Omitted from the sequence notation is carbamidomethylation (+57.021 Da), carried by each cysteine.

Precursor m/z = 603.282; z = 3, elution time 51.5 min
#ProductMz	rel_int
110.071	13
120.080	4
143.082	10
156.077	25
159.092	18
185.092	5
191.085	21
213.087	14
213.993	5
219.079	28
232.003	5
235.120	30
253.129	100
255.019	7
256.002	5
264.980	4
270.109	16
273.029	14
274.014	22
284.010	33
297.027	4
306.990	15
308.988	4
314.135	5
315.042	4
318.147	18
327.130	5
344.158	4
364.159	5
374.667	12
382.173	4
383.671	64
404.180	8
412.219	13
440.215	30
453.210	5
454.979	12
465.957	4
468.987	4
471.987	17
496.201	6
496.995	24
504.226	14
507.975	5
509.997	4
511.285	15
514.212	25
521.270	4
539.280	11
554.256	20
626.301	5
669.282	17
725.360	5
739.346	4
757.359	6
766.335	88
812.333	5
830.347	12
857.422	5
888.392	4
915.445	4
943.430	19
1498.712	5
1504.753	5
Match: SMVWPGDGLVPDTAEPH
Est. probability: 99%
PTMs: none
Formula: C80H118N20O26S
Theoretical neutral mass: 1806.8247 Da
From protein: ARF GTPase-activating protein GIT2 (GIT2, Q14161)
Location: 614-630
Protein's organism: Homo sapiens
Observed mass: 1806.824 Da
Residues the ladder does not order: S1-M2, P5-G8
Fragment assignments: 110.071 [immonium H], 156.077 [y1+], 159.092 [immonium W], 185.092 [int. PD-CO], 191.085 [a2+], 213.087 [int. PD], 219.079 [b2+], 235.120 [y2-H2O+], 253.129 [y2+], 270.109 [int. PGD], 314.135 [int. PDT], 318.147 [b3+], 327.130 [int. PGDG], 364.159 [y3-H2O+], 374.667 [y7-H2O++], 382.173 [y3+], 383.671 [y7++], 440.215 [int. PGDGL], 453.210 [y4+], 504.226 [b4+], 514.212 [int. PDTAE], 539.280 [int. PGDGLV], 554.256 [y5+], 669.282 [y6+], 766.335 [y7+], 812.333 [b8-H2O+], 830.347 [b8+], 943.430 [b9+]

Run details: The sample material stems from Homo sapiens. Ions fragmented via HCD.